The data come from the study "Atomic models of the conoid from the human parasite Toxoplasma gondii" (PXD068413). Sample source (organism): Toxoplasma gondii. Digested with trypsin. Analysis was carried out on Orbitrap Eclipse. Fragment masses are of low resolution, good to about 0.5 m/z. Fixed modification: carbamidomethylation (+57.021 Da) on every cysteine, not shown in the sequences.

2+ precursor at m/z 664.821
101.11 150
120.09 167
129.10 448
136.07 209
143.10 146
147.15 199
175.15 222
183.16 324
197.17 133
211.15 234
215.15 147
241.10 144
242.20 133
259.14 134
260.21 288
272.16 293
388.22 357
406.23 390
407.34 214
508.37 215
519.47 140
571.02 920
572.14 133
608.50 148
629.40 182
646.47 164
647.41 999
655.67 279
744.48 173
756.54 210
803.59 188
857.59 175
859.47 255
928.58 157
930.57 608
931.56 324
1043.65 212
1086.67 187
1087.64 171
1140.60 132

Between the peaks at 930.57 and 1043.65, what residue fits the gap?
The match is leucine or isoleucine (L/I): gap 113.08, residue mass 113.08.

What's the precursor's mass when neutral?
It is 1327.627 Da, since (m/z − 1.00728) × 2 gives that value.

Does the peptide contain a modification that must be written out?
No modification to report.

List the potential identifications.
TSPLADDEEVPR
Estimated probability: 99%

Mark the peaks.
y1 at 175.15, y2 at 272.16, y5 at 629.40, y6 at 744.48, y7 at 859.47, y8 at 930.57, y9 at 1043.65, y10 at 1140.60, y10^2 at 571.02, y8 isotope at 931.56

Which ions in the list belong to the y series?
y1, y2, y5, y6, y7, y8, y9 and y10.

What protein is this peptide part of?
Ribosomal protein S12, mitochondrial (TGME49_219770, S8EUD1), residues 562 to 573.

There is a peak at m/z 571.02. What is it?
m/z 571.02, ion y10^2, the last 10 residues (PLADDEEVPR), charge 2+.

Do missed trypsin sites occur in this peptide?
Zero missed sites.